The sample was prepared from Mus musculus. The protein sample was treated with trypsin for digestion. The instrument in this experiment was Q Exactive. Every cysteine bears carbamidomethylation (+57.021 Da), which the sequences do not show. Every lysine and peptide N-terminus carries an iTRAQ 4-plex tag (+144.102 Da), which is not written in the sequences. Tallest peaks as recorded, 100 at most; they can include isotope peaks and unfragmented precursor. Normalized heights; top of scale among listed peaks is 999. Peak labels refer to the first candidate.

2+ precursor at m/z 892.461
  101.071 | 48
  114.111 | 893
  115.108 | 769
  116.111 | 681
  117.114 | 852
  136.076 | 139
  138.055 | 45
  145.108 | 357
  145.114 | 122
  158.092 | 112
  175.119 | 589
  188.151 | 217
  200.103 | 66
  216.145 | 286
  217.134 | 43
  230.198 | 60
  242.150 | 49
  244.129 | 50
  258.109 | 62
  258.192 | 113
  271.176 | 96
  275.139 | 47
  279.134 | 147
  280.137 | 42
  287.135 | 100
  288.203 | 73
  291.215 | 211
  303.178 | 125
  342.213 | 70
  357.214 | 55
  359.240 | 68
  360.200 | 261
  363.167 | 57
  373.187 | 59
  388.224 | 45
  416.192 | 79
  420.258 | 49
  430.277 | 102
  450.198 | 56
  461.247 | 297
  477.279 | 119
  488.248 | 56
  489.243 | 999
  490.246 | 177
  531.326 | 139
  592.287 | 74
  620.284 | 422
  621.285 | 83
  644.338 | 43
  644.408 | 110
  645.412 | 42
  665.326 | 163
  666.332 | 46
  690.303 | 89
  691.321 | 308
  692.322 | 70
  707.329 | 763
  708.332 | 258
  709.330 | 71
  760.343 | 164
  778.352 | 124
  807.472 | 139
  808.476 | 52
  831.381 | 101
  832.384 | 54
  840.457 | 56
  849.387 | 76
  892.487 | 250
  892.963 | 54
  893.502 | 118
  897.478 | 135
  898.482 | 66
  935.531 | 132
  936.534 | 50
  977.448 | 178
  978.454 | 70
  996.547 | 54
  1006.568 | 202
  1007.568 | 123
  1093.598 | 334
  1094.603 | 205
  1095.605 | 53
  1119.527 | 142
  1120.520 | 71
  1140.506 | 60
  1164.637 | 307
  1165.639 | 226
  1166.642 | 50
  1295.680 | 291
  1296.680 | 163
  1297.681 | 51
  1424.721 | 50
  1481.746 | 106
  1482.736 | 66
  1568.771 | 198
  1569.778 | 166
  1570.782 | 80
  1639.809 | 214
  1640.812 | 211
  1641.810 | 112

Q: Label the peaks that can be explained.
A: y1 175.119, y2 288.203, y3 359.240, y4 430.277, y5 531.326, y6 644.408, y7 807.472, y8 935.531, y9 1006.568, y10 1093.598, y11 1164.637, y12 1295.680, y13 1424.721, y14 1481.746, y15 1568.771, b1 216.145, b2 303.178, b3 360.200, b4 489.243, b5 620.284, b6 691.321, b7 778.352, b8 849.387, b9 977.448, b10 1140.506, y1-NH3 158.092, y2-NH3 271.176, y3-NH3 342.213, b7-H2O 760.343, b8-H2O 831.381, a1 188.151, a4 461.247, a5 592.287, int. AQ 200.103, int. TAA 244.129, int. SAQ 287.135, int. ITAA 357.214, int. AQY 363.167, int. SAQY 450.198, immonium Q 101.071, immonium Y 136.076, cleaved tag 145.108, tag reporter 114.111, tag reporter 115.108, tag reporter 116.111, tag reporter 117.114, b4 iso1 490.246, b5 iso1 621.285, y6 iso1 645.412, b6 iso1 692.322, y7 iso1 808.476, b8-H2O iso1 832.384, y8 iso1 936.534, b9 iso1 978.454, y9 iso1 1007.568, y10 iso1 1094.603, y10 iso2 1095.605, y11 iso1 1165.639, y11 iso2 1166.642, y12 iso1 1296.680, y12 iso2 1297.681, y15 iso1 1569.778, y15 iso2 1570.782

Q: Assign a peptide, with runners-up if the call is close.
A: ASGEMASAQYITAALR [very high]

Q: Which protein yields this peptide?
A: Ubiquitin carboxyl-terminal hydrolase 14 (Usp14, Q9JMA1), residues 142 to 157.

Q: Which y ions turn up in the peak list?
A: y1, y2, y3, y4, y5, y6, y7, y8, y9, y10, y11, y12, y13, y14 and y15.

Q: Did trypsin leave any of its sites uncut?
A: There are none.

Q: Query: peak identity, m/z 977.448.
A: The identity of the m/z 977.448 peak is b9: the first 9 residues (ASGEMASAQ), charge 1+.